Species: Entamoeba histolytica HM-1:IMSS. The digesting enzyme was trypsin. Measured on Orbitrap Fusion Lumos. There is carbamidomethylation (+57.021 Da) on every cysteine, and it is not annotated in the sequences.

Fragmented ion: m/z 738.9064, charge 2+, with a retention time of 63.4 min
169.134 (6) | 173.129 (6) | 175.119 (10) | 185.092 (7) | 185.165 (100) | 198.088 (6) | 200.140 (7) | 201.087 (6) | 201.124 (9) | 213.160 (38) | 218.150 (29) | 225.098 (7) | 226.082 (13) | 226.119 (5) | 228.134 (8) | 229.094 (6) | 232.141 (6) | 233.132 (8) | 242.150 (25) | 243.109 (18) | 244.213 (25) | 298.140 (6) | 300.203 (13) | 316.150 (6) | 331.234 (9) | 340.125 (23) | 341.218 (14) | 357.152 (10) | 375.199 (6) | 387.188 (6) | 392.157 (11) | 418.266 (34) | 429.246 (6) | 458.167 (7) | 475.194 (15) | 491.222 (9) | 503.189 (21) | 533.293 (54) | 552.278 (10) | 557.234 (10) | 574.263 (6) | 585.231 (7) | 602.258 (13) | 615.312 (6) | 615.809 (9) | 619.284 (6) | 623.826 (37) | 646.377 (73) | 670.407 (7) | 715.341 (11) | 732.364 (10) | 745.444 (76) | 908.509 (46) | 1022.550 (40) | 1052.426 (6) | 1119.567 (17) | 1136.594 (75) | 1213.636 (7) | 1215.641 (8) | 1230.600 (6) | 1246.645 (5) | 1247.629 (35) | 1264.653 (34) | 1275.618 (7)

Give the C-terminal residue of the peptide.
Lysine [K].

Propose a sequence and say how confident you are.
VLQNNYVIDSLAK
Match probability: 0.99

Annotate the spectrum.
- 185.17: a2+
- 200.14: y2-H2O+
- 201.12: y2-NH3+
- 213.16: b2+
- 218.15: y2+
- 229.09: int. NN
- 242.15: int. LQ
- 243.11: int. QN
- 298.14: int. IDS-H2O
- 316.15: int. IDS
- 331.23: y3+
- 341.22: b3+
- 357.15: int. QNN
- 387.19: int. DSLA
- 392.16: int. NNY
- 418.27: y4+
- 491.22: int. NNYV
- 533.29: y5+
- 552.28: b5-NH3+
- 623.83: y11-H2O++
- 646.38: y6+
- 715.34: b6-NH3+
- 732.36: b6+
- 745.44: y7+
- 908.51: y8+
- 1022.55: y9+
- 1119.57: y10-NH3+
- 1136.59: y10+
- 1246.65: y11-H2O+
- 1247.63: y11-NH3+
- 1264.65: y11+

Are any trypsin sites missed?
No.

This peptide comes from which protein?
Serine carboxypeptidase (S28) family protein (EHI_068090, C4LU03), residues 91 to 103.

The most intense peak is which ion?
mz=185.165; ion=a2+; description=the first 2 residues (VL), charge 1+, minus CO

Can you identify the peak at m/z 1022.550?
m/z 1022.550 is assigned as y9+, that is, the last 9 residues (NYVIDSLAK), charge 1+.